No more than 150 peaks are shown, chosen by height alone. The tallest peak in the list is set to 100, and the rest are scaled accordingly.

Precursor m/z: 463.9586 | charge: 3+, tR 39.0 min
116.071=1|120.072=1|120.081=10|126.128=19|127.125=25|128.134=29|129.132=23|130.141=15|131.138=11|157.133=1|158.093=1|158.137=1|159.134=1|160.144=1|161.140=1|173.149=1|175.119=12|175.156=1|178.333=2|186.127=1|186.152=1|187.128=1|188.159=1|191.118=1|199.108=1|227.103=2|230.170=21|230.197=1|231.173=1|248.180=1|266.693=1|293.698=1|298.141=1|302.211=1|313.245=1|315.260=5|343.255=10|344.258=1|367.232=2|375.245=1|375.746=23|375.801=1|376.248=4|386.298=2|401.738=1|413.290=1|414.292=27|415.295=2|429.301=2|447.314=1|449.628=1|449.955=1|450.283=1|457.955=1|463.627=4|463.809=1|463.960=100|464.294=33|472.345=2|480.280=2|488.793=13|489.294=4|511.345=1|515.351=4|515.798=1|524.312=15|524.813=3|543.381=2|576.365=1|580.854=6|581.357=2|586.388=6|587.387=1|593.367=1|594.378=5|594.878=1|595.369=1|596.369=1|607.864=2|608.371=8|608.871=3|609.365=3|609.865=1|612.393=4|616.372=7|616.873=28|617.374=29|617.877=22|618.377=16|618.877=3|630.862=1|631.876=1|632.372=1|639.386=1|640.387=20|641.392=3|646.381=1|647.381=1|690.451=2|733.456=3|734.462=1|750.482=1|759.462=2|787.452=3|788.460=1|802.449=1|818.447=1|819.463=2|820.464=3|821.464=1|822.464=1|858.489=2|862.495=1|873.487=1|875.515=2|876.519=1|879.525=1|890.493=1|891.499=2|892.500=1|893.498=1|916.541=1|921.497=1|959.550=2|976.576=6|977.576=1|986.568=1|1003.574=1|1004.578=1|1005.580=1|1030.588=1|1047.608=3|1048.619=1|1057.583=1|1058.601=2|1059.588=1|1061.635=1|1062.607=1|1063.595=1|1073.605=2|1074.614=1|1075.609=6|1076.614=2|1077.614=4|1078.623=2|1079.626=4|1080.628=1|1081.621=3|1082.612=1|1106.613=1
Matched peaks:
| m/z | ion |
|---|---|
| 175.119 | y1 |
| 266.693 | y2++ |
| 302.211 | y3++ |
| 750.482 | y4 |
| 375.746 | y4++ |
| 879.525 | y5 |
| 976.576 | y6 |
| 488.793 | y6++ |
| 1047.608 | y7 |
| 524.312 | y7++ |
| 343.255 | b1 |
| 414.292 | b2 |
| 511.345 | b3 |
| 640.387 | b4 |
| 787.452 | b5 |
| 858.489 | b6 |
| 608.371 | b7++ |
| 158.093 | y1-NH3 |
| 515.351 | y2-NH3 |
| 586.388 | y3-NH3 |
| 293.698 | y3-NH3++ |
| 733.456 | y4-NH3 |
| 367.232 | y4-NH3++ |
| 862.495 | y5-NH3 |
| 959.550 | y6-NH3 |
| 480.280 | y6-NH3++ |
| 1030.588 | y7-NH3 |
| 515.798 | y7-NH3++ |
| 315.260 | a1 |
| 386.298 | a2 |
| 612.393 | a4 |
| 759.462 | a5 |
| 457.955 | precursor-H2O+++ |
| 463.960 | precursor+++ |
| 199.108 | PE-CO internal |
| 227.103 | PE internal |
| 298.141 | APE internal |
| 429.301 | AK[+229.1629] internal |
| 120.081 | imm(F) |
| 230.170 | intact tag |
| 126.128 | reporter |
| 127.125 | reporter |
| 128.134 | reporter |
| 129.132 | reporter |
| 130.141 | reporter |
| 131.138 | reporter |
| 231.173 | intact tag M+1 |
| 344.258 | b1 M+1 |
| 376.248 | y4++ M+1 |
| 415.295 | b2 M+1 |
| 464.294 | precursor+++ M+1 |
| 489.294 | y6++ M+1 |
| 524.813 | y7++ M+1 |
| 587.387 | y3-NH3 M+1 |
| 608.871 | b7++ M+1 |
| 641.392 | b4 M+1 |
| 734.462 | y4-NH3 M+1 |
| 788.460 | b5 M+1 |
| 977.576 | y6 M+1 |
| 1048.619 | y7 M+1 |
Best hit: [+229.1629]-LAPEFAK[+229.1629]R
Assignment confidence: 99%
PTMs: a TMT 6/10/11-plex tag on the N-terminus and a TMT 6/10/11-plex tag on K7 | Calculated mass: 1388.8546 Da | Intensity explained: 69% | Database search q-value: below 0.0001 | From protein: Peroxiredoxin-6 (PRDX6, P30041) | Species: Homo sapiens | Order not shown by the fragments: none

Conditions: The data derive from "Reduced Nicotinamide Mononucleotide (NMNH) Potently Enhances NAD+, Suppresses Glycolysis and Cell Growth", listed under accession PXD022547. The specimen is from Homo sapiens. Recorded for this sample: material: cultured cells. Digestion protease: trypsin. Tandem mass spectra were obtained on Orbitrap Fusion Lumos by means of HCD fragmentation.